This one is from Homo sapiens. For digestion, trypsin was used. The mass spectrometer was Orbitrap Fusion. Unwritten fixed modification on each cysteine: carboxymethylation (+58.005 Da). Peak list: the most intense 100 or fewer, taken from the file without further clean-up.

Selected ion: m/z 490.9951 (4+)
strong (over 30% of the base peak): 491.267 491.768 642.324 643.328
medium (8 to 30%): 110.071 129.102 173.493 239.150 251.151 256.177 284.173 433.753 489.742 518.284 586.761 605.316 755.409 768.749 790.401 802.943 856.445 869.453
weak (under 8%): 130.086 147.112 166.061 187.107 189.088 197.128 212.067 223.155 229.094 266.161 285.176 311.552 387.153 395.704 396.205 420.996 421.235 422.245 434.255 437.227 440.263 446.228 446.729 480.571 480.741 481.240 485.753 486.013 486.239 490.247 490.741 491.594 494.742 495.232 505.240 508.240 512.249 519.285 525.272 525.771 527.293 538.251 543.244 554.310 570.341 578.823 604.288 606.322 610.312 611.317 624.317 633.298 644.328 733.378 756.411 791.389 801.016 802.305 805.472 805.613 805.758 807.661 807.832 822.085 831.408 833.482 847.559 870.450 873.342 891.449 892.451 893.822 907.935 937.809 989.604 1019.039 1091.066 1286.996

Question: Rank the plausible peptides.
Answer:
1. VRPSSDLNNSTGQSPHHK	almost certain, 99%

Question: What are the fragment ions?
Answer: 110.071 Imm-H, 129.102 y1-H2O, 130.086 y1-NH3, 147.112 y1, 189.088 int. ST, 229.094 int. NN, 239.150 b2-NH3, 256.177 b2, 266.161 y2-H2O, 284.173 y2, 285.176 y2 isotope, 387.153 int. PSSD, 395.704 y7 2+, 396.205 y7 2+ isotope, 421.235 y3, 437.227 y8-H2O 2+, 440.263 b4, 446.228 y8 2+, 446.729 y8 2+ isotope, 480.741 y9-H2O 2+, 481.240 y9-H2O 2+ isotope, 518.284 y4, 519.285 y4 isotope, 527.293 b5, 538.251 y10-NH3 2+, 605.316 y5, 606.322 y5 isotope, 624.317 b6-H2O, 642.324 b6, 643.328 b6 isotope, 644.328 b6 2nd isotope, 733.378 y6, 755.409 b7, 756.411 b7 isotope, 790.401 y7, 869.453 b8, 870.450 b8 isotope, 891.449 y8, 892.451 y8 isotope, 907.935 b17 2+

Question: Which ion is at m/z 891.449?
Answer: m/z 891.449 corresponds to y8, i.e. the last 8 residues (TGQSPHHK), charge 1+.

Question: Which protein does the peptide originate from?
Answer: MAP/microtubule affinity-regulating kinase 3 (MARK3, P27448), residues 387 to 404.

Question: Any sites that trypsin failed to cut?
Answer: There are none.